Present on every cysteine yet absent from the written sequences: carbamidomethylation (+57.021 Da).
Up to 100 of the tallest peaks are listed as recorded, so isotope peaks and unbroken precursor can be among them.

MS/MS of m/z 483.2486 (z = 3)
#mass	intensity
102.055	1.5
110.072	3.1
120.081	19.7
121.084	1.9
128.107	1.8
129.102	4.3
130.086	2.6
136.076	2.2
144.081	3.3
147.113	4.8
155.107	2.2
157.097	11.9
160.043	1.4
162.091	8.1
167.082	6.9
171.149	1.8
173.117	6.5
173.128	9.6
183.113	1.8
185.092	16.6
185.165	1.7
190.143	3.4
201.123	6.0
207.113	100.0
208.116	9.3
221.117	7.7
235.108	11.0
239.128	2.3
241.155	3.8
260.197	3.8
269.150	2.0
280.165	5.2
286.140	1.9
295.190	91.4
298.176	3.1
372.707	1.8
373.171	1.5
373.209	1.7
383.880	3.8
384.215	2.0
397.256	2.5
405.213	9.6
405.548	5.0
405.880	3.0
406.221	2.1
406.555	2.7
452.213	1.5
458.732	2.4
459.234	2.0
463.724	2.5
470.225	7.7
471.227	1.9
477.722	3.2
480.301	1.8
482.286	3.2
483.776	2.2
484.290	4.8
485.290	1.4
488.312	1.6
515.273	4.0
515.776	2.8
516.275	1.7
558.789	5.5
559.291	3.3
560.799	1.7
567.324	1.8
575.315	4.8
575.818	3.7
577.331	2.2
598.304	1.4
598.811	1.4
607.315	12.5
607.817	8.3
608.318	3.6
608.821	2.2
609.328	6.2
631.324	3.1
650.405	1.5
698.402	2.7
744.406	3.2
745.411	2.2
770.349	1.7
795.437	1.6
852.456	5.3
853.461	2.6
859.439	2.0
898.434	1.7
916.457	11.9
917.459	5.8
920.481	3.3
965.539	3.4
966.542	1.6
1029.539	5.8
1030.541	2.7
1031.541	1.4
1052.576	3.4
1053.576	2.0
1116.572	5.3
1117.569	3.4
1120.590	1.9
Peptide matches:
1) SFPSLGDLM(ox)SHLK (confidence 99%)
Matched intensity: 66%; From protein: Tyrosine-protein kinase JAK1 (JAK1, P23458); Position in protein: 515-527
Fragment ions:
a_2+	207.113
Imm-F	120.081
int(PS)	185.092
y_11++	607.315
y_8+	916.457
int(PS-CO)	157.097
b_2+	235.108
int(SL-CO)	173.128
y_11+++	405.213
a_2+ isotope	208.116
y_11++ isotope	607.817
int(PSLGD)	470.225
int(PS-H2O)	167.082
int(SL)	201.123
y_8+ isotope	917.459
y_9+	1029.539
y_10++	558.789
y_10+	1116.572
y_8-CH4SO+	852.456
int(PSL-H2O)	280.165
y_11+++ isotope	405.548
y_11-CH4SO++	575.315
y_1+	147.113
y_1-H2O+	129.102
y_9++	515.273
y_2+	260.197
y_11-CH4SO++ isotope	575.818
y_11++ 2nd isotope	608.318
y_10-CH4SO+	1052.576
y_10+ isotope	1117.569
y_9-CH4SO+	965.539
y_10++ isotope	559.291
y_6+	744.406
y_5+	631.324
Imm-H	110.072
int(PSL)	298.176
y_11+++ 2nd isotope	405.880
y_9++ isotope	515.776
y_9+ isotope	1030.541
y_8-CH4SO+ isotope	853.461
y_1-NH3+	130.086
y_3+	397.256
y_8++	458.732
y_11++ 3rd isotope	608.821
y_6+ isotope	745.411
y_7+	859.439
y_8++ isotope	459.234
y_10-CH4SO+ isotope	1053.576
int(LGD)	286.140
int(PSLGD) isotope	471.227
Imm-F isotope	121.084
y_6++	372.707
y_5-CH4SO+	567.324
int(SL-H2O)	183.113
y_9++ 2nd isotope	516.275
y_6++ isotope	373.209
y_7-CH4SO+	795.437
y_9-CH4SO+ isotope	966.542
int(SLGD)	373.171
y_9+ 2nd isotope	1031.541

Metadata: The sample was sourced from Homo sapiens. Conditions of this sample: strain: A549; material: cells; treatment: TNF-alpha; extract: FLAG-TNF receptor complex pull-down, in-gel digestion; method: SILAC labelling; fraction: 2. The proteins were cleaved with trypsin. The fragmentation method was HCD.